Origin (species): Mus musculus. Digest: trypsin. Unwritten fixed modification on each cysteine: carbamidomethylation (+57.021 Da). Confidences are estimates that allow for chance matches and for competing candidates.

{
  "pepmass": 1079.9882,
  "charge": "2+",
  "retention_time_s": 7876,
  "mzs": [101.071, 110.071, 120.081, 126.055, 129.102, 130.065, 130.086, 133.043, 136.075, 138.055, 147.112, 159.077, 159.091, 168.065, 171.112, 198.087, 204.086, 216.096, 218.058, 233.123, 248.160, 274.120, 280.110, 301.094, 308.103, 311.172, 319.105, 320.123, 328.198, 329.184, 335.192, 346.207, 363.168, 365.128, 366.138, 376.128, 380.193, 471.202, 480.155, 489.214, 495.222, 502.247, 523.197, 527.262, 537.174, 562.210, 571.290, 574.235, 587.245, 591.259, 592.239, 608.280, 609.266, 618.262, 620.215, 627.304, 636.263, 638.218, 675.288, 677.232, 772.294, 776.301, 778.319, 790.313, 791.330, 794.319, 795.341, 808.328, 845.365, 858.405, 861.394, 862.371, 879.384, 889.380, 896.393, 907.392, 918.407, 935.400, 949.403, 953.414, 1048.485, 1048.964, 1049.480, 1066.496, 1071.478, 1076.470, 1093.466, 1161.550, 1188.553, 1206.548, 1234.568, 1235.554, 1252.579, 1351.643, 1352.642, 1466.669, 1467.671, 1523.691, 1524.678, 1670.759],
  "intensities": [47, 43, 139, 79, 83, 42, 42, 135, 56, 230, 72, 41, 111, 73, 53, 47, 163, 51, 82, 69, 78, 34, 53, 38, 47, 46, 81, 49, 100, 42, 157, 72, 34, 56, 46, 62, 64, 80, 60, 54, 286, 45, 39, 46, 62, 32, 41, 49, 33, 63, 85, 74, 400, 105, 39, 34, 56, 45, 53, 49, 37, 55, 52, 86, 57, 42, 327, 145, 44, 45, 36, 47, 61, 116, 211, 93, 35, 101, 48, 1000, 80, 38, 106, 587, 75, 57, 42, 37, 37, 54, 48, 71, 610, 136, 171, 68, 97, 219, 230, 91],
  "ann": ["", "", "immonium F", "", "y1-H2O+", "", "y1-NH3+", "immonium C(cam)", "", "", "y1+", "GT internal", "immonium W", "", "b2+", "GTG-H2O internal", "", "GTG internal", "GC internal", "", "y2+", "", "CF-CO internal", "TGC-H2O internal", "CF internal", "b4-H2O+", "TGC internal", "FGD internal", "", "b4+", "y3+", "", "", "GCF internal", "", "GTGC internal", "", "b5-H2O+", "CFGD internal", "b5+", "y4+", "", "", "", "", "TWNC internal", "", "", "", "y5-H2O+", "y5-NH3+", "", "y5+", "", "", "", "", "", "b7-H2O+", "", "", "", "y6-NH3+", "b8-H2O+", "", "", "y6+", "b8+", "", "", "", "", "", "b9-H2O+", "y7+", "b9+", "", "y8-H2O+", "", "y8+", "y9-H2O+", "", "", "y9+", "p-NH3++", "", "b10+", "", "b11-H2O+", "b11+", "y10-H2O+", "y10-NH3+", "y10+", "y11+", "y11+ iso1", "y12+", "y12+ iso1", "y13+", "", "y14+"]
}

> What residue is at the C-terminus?
Lysine (K)

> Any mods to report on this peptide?
No modifications to list.

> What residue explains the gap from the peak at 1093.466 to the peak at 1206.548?
The gap is 113.082, which matches leucine or isoleucine (L/I), residue mass 113.084.

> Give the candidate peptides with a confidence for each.
* LGTGCFGDVWLGTWNCSTK - 0.99